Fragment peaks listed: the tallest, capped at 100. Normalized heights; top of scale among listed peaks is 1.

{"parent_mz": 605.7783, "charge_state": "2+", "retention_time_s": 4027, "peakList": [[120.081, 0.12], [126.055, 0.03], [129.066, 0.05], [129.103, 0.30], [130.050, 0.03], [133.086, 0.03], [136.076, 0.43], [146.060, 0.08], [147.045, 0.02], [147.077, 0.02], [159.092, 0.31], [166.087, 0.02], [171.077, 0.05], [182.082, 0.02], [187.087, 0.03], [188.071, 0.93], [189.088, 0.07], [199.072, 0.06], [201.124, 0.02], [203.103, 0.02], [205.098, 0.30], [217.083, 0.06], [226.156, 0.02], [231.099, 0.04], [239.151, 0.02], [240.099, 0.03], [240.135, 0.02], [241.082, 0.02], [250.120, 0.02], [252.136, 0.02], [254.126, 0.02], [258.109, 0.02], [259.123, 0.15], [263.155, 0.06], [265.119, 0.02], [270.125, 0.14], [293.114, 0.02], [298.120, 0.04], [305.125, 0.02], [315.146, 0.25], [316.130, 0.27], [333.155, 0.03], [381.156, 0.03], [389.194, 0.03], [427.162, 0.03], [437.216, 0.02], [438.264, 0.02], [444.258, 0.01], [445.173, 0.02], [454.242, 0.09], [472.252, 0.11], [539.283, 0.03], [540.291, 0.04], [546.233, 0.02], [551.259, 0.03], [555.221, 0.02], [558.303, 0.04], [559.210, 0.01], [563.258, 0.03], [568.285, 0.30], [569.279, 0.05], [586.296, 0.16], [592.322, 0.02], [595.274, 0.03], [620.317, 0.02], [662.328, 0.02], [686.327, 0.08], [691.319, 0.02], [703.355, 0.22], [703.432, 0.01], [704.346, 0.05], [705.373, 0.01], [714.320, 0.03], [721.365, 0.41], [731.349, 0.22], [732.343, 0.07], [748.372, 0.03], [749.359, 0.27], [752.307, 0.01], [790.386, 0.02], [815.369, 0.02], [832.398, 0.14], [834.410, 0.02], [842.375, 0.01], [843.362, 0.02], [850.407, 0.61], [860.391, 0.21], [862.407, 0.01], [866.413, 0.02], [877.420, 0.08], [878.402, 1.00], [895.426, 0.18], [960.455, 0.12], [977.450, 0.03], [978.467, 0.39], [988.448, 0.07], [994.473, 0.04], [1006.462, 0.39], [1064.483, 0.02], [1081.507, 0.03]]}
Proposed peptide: ESVRNYEQW 0.99
Modifications: none
Formula: C53H75N15O18
Monoisotopic mass: 1209.5415 Da
Precursor mass error: +0.5 ppm
Bond coverage: 7 of 8
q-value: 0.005
Protein match: E3 ubiquitin-protein ligase Itchy homolog (ITCH, Q96J02)
Residues: 392-400
Species: Homo sapiens
Ions assigned: 136.08 -> immonium Y, 159.09 -> immonium W, 187.09 -> y1-18, 189.09 -> a2, 199.07 -> b2-18, 205.10 -> y1, 217.08 -> b2, 240.10 -> int EQ-18, 258.11 -> int EQ, 265.12 -> int YE-28, 293.11 -> int YE, 315.15 -> y2-18, 316.13 -> y2-17, 333.16 -> y2, 444.26 -> a4, 445.17 -> y3-17, 454.24 -> b4-18, 472.25 -> b4, 558.30 -> a5, 563.26 -> int RNYE, 568.29 -> b5-18, 586.30 -> b5, 721.37 -> a6, 731.35 -> b6-18, 749.36 -> b6, 850.41 -> a7, 860.39 -> b7-18, 878.40 -> b7, 977.45 -> y7-17, 978.47 -> a8, 988.45 -> b8-18, 994.47 -> y7, 1006.46 -> b8, 1064.48 -> y8-17, 1081.51 -> y8

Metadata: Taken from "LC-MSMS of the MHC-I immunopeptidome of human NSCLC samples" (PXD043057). Sample species: Homo sapiens. Recorded for this sample: material: lung tumor tissue; clinical group: non-small cell lung carcinoma; extract: MHC class I immunoprecipitation (W6/32), eluted peptides. These peptides were analyzed without prior protease digestion. Acquisition instrument: orbitrap.